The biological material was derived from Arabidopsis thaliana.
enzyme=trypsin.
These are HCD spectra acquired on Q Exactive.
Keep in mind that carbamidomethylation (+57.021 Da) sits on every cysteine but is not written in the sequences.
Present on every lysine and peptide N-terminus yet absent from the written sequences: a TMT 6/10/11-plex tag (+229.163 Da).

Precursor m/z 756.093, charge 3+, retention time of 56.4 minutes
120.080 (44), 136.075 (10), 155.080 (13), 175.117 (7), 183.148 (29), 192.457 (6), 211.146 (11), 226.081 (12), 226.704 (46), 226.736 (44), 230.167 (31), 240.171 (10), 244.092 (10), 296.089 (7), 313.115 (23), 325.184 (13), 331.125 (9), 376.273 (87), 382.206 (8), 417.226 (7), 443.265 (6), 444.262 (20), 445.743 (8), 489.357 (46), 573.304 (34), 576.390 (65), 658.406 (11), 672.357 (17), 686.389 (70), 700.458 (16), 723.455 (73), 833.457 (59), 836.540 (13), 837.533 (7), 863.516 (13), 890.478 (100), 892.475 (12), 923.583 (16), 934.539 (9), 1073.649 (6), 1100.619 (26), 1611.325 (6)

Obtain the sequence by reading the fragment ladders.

Since the precursor at m/z 756.093 has charge 3+, its neutral mass is 2265.257 Da.

y fragments, read from the C-terminus, starting with one water and one proton (19.018):
y1 376.273: +357.255 = K(+229.16)
y2 489.357: +113.084 = L/I
y3 576.390: +87.033 = S
y4 723.455: +147.065 = F
y5 836.540: +113.085 = L/I
y6 923.583: +87.043 = S
Delta (MH+ - last y): 1342.68 = unidentified residues

b ladder, starting at 1.007 for a proton, read from the N-terminus:
b2 444.262: +443.255 = tentatively D + V, after taking off the terminal +229.16, order unknown
b3 573.304: +129.042 = E
b4 686.389: +113.085 = L/I
b5 833.457: +147.068 = F
b6 890.478: +57.021 = G
b8 1100.619: +210.141 = tentatively L/I + P, order unknown

From b 1100.619, y 923.583 and the neutral mass: 243.07 = tentatively D + Q, or E + N, order unknown

Combined: [gap 443.255]ELFG[gap 210.141][gap 243.07]SLFSLK. These steps give only the mass of each gap. Any L could be I.

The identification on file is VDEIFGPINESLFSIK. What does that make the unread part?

Gap 443.255 -> [TMT6plex]-VD (443.258)
Gap 210.141 -> PI (210.137)
Gap 243.07 -> NE (243.086)
The whole peptide comes to 2265.266 Da, against 2265.257 measured.

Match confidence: firm
Identified fragments: 120.080 [imm F], 155.080 [internal GP], 183.148 [internal PI-CO], 211.146 [internal PI], 226.081 [internal NE-H2O], 230.167 [tag ion], 244.092 [internal NE], 313.115 [internal NES-H2O], 325.184 [internal PIN], 331.125 [internal NES], 376.273 [y1+], 382.206 [internal GPIN], 444.262 [b2+], 489.357 [y2+], 573.304 [b3+], 576.390 [y3+], 686.389 [b4+], 723.455 [y4+], 833.457 [b5+], 836.540 [y5+], 837.533 [y5+ 13C], 890.478 [b6+], 923.583 [y6+], 1100.619 [b8+]